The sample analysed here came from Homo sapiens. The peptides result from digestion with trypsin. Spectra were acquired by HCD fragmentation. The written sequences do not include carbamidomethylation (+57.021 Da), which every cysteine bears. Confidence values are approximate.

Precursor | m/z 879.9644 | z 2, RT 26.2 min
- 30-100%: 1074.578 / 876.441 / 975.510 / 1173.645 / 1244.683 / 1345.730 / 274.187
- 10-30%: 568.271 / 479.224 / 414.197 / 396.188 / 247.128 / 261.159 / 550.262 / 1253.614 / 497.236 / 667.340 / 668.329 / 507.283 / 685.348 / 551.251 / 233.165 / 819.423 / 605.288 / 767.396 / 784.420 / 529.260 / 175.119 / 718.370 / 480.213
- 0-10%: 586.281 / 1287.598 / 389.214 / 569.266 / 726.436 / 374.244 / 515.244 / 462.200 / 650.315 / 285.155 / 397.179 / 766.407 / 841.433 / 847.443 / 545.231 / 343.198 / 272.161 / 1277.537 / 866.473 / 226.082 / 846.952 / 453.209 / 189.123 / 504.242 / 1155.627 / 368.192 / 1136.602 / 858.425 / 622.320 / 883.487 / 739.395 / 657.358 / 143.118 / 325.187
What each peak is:
  175.119 y1 +R
  274.187 y2 +V
  389.214 y3 +D
  504.242 y4 +D
  605.288 y5 +T
  718.370 y6 +I
  819.423 y7 +T
  876.441 y8 +G
  975.510 y9 +V
  1074.578 y10 +V
  1173.645 y11 +V
  1244.683 y12 +A
  1345.730 y13 +T
  414.197 b3 +[Acetyl]-ENK
  515.244 b4 +T
  586.281 b5 +A
  685.348 b6 +V
  784.420 b7 +V
  883.487 b8 +V
  858.425 y8-H2O
  1155.627 y11-H2O
  396.188 b3-H2O
  497.236 b4-H2O
  568.271 b5-H2O
  667.340 b6-H2O
  668.329 b6-NH3
  766.407 b7-H2O
  767.396 b7-NH3
  657.358 a6
  272.161 TAV internal
Assignment: [Acetyl]-ENKTAVVVGTITDDVR [possible]; ENK[Acetyl]TAVVVGTITDDVR [unlikely]
Too few site-determining ions to place the modification firmly.
Protein's organism: Homo sapiens